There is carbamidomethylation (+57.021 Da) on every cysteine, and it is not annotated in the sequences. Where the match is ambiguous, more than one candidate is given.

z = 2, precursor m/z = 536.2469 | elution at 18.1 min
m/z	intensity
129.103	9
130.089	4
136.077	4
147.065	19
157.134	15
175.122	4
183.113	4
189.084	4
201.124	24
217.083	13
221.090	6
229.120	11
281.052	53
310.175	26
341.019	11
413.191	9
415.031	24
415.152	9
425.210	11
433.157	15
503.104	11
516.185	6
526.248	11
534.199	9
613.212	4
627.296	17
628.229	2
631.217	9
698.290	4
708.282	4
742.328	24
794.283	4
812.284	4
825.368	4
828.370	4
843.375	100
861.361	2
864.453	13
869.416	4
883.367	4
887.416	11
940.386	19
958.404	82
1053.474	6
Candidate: IDTDTTDYK (99%)
Modifications: none
Chemical formula: C45H70N10O20
Monoisotopic mass: 1070.4768 Da
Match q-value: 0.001
Protein: Uncharacterized protein At2g17340-like (LOC101494363, A0A1S2XW13)
Location: 81-89
Species: Cicer arietinum
Fragment ions:
129.103 → y1-H2O
136.077 → imm. Y
201.124 → a2
217.083 → int. DT
229.120 → b2
310.175 → y2
413.191 → y7-H2O^2+
425.210 → y3
433.157 → int. DTDT
526.248 → y4
627.296 → y5
742.328 → y6
825.368 → y7-H2O
843.375 → y7
940.386 → y8-H2O
958.404 → y8

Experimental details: The sample originates from Cicer arietinum. Digestion enzyme: trypsin. For these measurements the instrument was TripleTOF 6600.